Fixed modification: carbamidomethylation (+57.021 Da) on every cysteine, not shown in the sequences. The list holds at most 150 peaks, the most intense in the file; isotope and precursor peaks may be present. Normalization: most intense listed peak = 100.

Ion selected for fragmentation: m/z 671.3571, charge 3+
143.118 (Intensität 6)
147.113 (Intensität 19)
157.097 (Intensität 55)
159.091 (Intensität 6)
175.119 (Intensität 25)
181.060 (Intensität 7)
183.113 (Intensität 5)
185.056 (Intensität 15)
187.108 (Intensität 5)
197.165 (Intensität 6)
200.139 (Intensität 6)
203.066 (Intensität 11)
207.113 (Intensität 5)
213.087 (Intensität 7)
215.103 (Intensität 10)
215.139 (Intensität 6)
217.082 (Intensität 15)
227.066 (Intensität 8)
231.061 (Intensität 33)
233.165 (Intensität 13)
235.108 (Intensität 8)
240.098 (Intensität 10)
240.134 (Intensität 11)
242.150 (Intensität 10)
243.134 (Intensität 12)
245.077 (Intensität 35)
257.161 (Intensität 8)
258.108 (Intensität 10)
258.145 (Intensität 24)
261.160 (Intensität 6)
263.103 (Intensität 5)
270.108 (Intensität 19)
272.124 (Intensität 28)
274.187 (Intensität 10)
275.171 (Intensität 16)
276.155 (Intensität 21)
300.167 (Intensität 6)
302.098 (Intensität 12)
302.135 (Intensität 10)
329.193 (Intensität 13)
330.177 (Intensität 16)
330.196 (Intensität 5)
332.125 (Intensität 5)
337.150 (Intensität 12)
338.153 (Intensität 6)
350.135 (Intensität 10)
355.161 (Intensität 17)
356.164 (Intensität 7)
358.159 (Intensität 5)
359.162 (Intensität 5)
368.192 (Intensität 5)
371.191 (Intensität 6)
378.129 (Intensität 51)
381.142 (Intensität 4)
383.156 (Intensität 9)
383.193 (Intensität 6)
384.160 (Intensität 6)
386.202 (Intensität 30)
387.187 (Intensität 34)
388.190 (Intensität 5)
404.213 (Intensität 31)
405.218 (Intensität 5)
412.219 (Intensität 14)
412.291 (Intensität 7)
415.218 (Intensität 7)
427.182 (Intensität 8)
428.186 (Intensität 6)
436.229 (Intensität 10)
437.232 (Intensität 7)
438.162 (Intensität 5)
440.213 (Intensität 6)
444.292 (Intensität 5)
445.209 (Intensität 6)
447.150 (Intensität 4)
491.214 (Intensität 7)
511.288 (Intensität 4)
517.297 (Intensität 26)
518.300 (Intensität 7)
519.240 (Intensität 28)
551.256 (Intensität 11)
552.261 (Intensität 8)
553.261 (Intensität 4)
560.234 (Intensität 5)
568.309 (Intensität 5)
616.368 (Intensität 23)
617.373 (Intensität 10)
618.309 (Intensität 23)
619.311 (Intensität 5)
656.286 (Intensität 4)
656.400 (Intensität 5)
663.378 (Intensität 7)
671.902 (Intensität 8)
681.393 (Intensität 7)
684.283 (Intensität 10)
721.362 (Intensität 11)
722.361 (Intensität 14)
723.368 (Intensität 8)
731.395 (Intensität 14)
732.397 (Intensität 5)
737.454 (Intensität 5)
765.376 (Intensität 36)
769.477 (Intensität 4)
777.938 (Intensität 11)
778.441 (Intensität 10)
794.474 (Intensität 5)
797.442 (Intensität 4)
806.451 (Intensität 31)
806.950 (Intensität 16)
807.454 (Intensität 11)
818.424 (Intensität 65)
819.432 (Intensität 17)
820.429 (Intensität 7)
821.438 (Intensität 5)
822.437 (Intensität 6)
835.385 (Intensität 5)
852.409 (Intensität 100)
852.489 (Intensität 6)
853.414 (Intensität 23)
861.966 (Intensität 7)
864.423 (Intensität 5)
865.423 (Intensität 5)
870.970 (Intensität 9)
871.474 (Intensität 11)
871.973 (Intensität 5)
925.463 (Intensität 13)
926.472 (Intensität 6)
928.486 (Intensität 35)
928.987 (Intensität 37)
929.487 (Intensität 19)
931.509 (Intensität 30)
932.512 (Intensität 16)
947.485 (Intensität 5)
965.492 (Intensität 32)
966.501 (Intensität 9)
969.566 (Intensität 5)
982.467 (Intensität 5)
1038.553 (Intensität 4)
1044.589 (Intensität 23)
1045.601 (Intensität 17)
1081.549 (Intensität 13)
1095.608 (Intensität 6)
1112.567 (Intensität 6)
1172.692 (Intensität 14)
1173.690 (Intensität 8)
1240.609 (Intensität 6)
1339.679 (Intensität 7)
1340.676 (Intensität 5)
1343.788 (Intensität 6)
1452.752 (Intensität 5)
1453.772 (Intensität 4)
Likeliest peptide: GVDEGPDGLKLISDVIQEK
Probability: 0.99
Elemental formula: C87H146N22O32; Theoretical neutral mass: 2011.0474 Da; Share of listed intensity explained: 44%; Taxon: Dicentrarchus labrax
Explained peaks: 147.113 y1; 157.097 b2; 258.145 y2-H2O; 270.108 internal GPD; 272.124 b3; 276.155 y2; 302.098 internal DEG; 302.135 internal SDV; 371.191 internal IQE; 383.156 b4-H2O; 383.193 internal PDGL; 386.202 y3-H2O; 387.187 y3-NH3; 388.190 y3-NH3 isotope; 404.213 y3; 405.218 y3 isotope; 412.291 internal GLKL; 415.218 internal ISDV; 511.288 internal PDGLK; 517.297 y4; 518.300 y4 isotope; 616.368 y5; 617.373 y5 isotope; 731.395 y6; 732.397 y6 isotope; 777.938 y14²⁺; 778.441 y14²⁺ isotope; 797.442 y15-H2O²⁺; 806.451 y15²⁺; 806.950 y15²⁺ isotope; 807.454 y15²⁺ 2nd isotope; 818.424 y7; 819.432 y7 isotope; 820.429 y7 2nd isotope; 821.438 y7 3rd isotope; 861.966 y16-H2O²⁺; 870.970 y16²⁺; 871.474 y16²⁺ isotope; 871.973 y16²⁺ 2nd isotope; 928.486 y17²⁺; 928.987 y17²⁺ isotope; 929.487 y17²⁺ 2nd isotope; 931.509 y8; 932.512 y8 isotope; 1044.589 y9; 1045.601 y9 isotope; 1081.549 b11; 1172.692 y10; 1173.690 y10 isotope
Another precursor seems to contribute: DDFLSFVDEQK [z=2] - 231.061 b2; 275.171 y2; 378.129 b3; 491.214 b4; 519.240 y4; 618.309 y5; 765.376 y6; 852.409 y7; 965.492 y8; 1112.567 y9

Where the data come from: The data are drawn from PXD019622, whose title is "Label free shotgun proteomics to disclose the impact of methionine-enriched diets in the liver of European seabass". organism=Dicentrarchus labrax. Conditions of this sample: material: liver; time: 85 days of feeding. Peptides were produced with trypsin as the protease. MS used: Q Exactive.